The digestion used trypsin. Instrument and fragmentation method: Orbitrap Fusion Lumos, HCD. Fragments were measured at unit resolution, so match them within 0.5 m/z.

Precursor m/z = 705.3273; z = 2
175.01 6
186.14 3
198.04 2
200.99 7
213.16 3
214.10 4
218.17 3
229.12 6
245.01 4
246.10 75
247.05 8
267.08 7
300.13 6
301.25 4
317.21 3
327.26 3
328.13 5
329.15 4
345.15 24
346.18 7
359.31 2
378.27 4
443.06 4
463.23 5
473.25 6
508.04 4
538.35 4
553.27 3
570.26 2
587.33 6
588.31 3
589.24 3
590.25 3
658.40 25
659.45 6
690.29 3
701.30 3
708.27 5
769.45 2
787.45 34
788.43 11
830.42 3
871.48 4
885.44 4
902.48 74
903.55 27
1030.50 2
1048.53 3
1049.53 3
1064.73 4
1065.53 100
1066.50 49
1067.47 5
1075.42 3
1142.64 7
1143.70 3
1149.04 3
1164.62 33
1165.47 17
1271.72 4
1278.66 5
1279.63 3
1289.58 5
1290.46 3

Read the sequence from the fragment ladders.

Converting the precursor at m/z 705.3273 (2+) to neutral mass gives 1408.640 Da.

We read the y series from the C-terminus, starting from water plus a proton (19.018):
y1 175.01: +155.99 = R
y3 359.31: +184.30 = perhaps A + L/I, or P + S (order unknown)
y4 473.25: +113.94 = N
y5 587.33: +114.08 = N
y6 658.40: +71.07 = A
y7 787.45: +129.05 = E
y8 902.48: +115.03 = D
y9 1065.53: +163.05 = Y
y10 1164.62: +99.09 = V
y11 1278.66: +114.04 = N
Spacing between the final y ion and MH+: 130.99 = M

These steps get as far as MNVYDEANN{184.30}R, leaving the gaps open.

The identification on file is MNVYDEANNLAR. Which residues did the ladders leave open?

- LA: calculated 184.121, observed 184.30
The peptide's calculated mass is 1408.641 Da.

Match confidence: confident, 99%
Interpreted peaks: 175.01 [y1]; 359.31 [y3]; 473.25 [y4]; 587.33 [y5]; 658.40 [y6]; 787.45 [y7]; 902.48 [y8]; 1065.53 [y9]; 1164.62 [y10]; 1278.66 [y11]; 345.15 [b3]; 570.26 [y5-NH3]; 769.45 [y7-H2O]; 885.44 [y8-NH3]; 1048.53 [y9-NH3]; 327.26 [b3-H2O]; 328.13 [b3-NH3]; 218.17 [a2]; 317.21 [a3]; 246.10 [b2 or y2]; 588.31 [y5 iso1]; 659.45 [y6 iso1]; 788.43 [y7 iso1]; 903.55 [y8 iso1]; 1049.53 [y9-NH3 iso1]; 1066.50 [y9 iso1]; 1165.47 [y10 iso1]; 1279.63 [y11 iso1]